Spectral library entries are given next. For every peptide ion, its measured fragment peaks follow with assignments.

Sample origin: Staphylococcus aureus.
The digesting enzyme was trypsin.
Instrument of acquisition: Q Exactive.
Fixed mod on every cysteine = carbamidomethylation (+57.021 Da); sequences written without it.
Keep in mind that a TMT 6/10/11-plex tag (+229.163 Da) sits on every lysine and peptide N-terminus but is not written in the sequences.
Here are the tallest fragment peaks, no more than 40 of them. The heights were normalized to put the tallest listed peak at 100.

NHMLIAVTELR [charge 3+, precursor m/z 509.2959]
104.05 | 40 immonium M
110.07 | 7 immonium H
120.08 | 1
143.12 | 2 internal AV-CO
156.11 | 2
158.09 | 4 y1-NH3
171.11 | 2 internal AV
175.12 | 12 y1
185.13 | 2 internal IA
199.18 | 3 internal LI-CO
217.14 | 3 internal ML-CO
227.17 | 1 internal LI
230.17 | 2 cleaved tag
231.10 | 4 internal TE
245.13 | 1 internal ML
271.18 | 6 y2-NH3
288.20 | 18 y2
312.16 | 1
316.22 | 1 a1
344.21 | 15 b1
382.21 | 1
417.25 | 2 y3
453.28 | 26 a2
464.24 | 2 b2-NH3
480.27 | 3
481.27 | 100 b2
501.27 | 3 y4-NH3
518.29 | 11 y4
584.32 | 8 a3
595.29 | 2 b3-NH3
612.31 | 44 b3
617.36 | 12 y5
688.40 | 31 y6
697.40 | 6 a4
725.40 | 20 b4
801.48 | 17 y7
810.49 | 2 a5
838.48 | 3 b5
909.52 | 2 b6
914.57 | 7 y8
Assignment confidence: 99%